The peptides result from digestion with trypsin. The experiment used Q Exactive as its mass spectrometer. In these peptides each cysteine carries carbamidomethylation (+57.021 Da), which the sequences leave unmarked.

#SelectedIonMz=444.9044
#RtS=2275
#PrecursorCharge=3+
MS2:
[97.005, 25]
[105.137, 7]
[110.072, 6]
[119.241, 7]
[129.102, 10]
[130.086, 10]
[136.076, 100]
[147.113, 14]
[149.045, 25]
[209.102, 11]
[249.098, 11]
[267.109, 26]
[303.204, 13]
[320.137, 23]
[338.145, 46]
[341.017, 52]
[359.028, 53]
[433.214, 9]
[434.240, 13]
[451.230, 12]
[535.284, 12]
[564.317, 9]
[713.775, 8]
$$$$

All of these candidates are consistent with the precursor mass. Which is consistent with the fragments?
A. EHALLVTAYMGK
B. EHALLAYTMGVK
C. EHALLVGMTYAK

Best fit: B
How many b and y ions does each candidate match? 5 for A, 8 for B and 5 for C.

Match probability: 99%
Peak identities: 136.076 [Imm-Y], 338.145 [b3], 267.109 [b2], 320.137 [b3-H2O], 147.113 [y1], 434.240 [y4], 303.204 [y3], 535.284 [y5], 451.230 [b4], 249.098 [b2-H2O], 209.102 [internal-HA], 129.102 [y1-H2O], 130.086 [y1-NH3], 564.317 [b5], 433.214 [b4-H2O], 110.072 [Imm-H]